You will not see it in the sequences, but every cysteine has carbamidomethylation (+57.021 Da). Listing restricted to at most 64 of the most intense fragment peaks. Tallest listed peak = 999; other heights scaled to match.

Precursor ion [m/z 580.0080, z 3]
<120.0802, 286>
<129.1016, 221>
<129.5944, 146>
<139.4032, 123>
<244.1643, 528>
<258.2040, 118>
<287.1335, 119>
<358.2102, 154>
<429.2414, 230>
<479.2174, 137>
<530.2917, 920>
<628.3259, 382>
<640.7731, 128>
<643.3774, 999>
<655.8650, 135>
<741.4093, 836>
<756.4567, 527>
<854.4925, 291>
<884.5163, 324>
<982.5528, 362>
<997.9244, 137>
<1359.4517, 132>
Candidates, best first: {"KEALEGLLQLITANPK": 0.99}
Formula: C78H136N20O24; Theoretical neutral mass: 1737.0036 Da; Intensity explained: 81%; Source protein: Zygote defective protein 9 (zyg-9, G5EEM5); Protein positions: 319-334; Protein's organism: Caenorhabditis elegans; Measured neutral mass: 1737.002 Da
Ion assignments: 244.16 = y2; 358.21 = y3; 429.24 = y4; 530.29 = y5; 643.38 = y6; 756.46 = y7; 884.52 = y8; 628.33 = b6; 741.41 = b7; 854.49 = b8; 982.55 = b9; 129.10 = y1-H2O; 287.13 = internal TAN

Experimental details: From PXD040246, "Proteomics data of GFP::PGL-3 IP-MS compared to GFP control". Derived from Caenorhabditis elegans. Immunoprecipitation-mass spectrometry was used to identify protein components of PGL granules in heat-stressed Caenorhabditis elegans embryos. GFP::PGL-3 was pulled down with GFP-Trap beads from extracts of embryos grown at 26 °C and compared with a GFP-only control pull-down. Sample conditions: material: embryos; treatment: heat stress (26 °C); extract: GFP-Trap immunoprecipitation. Digestion enzyme: trypsin. Precursors were fragmented using HCD; instrument: Orbitrap Exploris 480.